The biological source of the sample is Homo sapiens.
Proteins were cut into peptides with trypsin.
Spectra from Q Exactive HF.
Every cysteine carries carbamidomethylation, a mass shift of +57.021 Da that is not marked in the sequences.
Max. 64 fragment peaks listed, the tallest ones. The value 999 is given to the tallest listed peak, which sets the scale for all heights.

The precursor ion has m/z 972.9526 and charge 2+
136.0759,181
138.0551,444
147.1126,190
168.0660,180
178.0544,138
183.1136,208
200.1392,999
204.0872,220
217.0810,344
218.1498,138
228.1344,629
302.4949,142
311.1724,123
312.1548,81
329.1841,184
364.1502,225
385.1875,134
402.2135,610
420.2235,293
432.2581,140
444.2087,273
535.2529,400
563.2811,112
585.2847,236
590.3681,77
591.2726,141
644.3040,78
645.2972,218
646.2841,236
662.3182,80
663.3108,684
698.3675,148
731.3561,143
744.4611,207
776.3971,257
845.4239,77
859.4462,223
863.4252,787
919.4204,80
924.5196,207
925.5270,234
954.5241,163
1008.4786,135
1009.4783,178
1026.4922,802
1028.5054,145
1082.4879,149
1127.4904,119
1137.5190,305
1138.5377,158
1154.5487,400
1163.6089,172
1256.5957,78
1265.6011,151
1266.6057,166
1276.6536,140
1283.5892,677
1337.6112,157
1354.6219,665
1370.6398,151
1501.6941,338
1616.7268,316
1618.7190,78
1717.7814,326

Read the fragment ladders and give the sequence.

The precursor appears at m/z 972.9526 with charge 2+; its neutral mass is 1943.891 Da.

Reading from the C-terminal end, the y series starts at water plus a proton (19.018):
y1 147.1126: +128.0948 = K
y2 218.1498: +71.0372 = A
y ion 420.2235: +202.0737 = maybe A + M, or D + S; order not shown
y ion 535.2529: +115.0294 = D
y ion 663.3108: +128.0579 = Q
y ion 776.3971: +113.0863 = L/I
y ion 863.4252: +87.0281 = S
y ion 1026.4922: +163.0670 = Y
y ion 1154.5487: +128.0565 = Q
y ion 1283.5892: +129.0405 = E
y ion 1354.6219: +71.0327 = A
y ion 1501.6941: +147.0722 = F
y ion 1616.7268: +115.0327 = D
y ion 1717.7814: +101.0546 = T
The gap from the last y ion to the whole peptide (MH+) is 227.12, which corresponds to maybe L/I + N, or Q + V; order not shown

With a proton (1.007) as the starting point, the b ladder from the N-terminus reads:
b2 228.1344: +227.1271 = maybe A + R, or L/I + N, or Q + V; order not shown
b3 329.1841: +101.0497 = T
b4 444.2087: +115.0246 = D
b5 591.2726: +147.0639 = F
b6 662.3182: +71.0456 = A
b8 919.4204: +257.1022 = maybe A + W, or C(+57.02) + P, or E + Q; order not shown
b9 1082.4879: +163.0675 = Y

These singly charged ions give only part of the sequence: [227.1271]TDFAEQYSLQD[202.0737]AK. L is written for L/I.

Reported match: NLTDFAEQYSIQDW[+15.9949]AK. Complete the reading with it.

Gap 227.1271 -> NL (227.127)
Gap 202.0737 -> W[+15.9949] (202.074)
Calculated mass 1943.890 Da; observed 1943.891 Da.

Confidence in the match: 90%
Peak assignments: 147.1126 y1 +K; 218.1498 y2 +A; 420.2235 y3 +W[+15.9949]; 535.2529 y4 +D; 663.3108 y5 +Q; 776.3971 y6 +I; 863.4252 y7 +S; 1026.4922 y8 +Y; 1154.5487 y9 +Q; 1283.5892 y10 +E; 1354.6219 y11 +A; 1501.6941 y12 +F; 1616.7268 y13 +D; 1717.7814 y14 +T; 228.1344 b2 +NL; 329.1841 b3 +T; 444.2087 b4 +D; 591.2726 b5 +F; 662.3182 b6 +A; 919.4204 b8 +EQ; 1082.4879 b9 +Y; 402.2135 y3-18; 646.2841 y5-17; 845.4239 y7-18; 1008.4786 y8-18; 1137.5190 y9-17; 1337.6112 y11-17; 311.1724 b3-18; 312.1548 b3-17; 644.3040 b6-18; 645.2972 b6-17; 200.1392 a2; 563.2811 a5; 217.0810 int. TD; 364.1502 int. TDF; 136.0759 Y immonium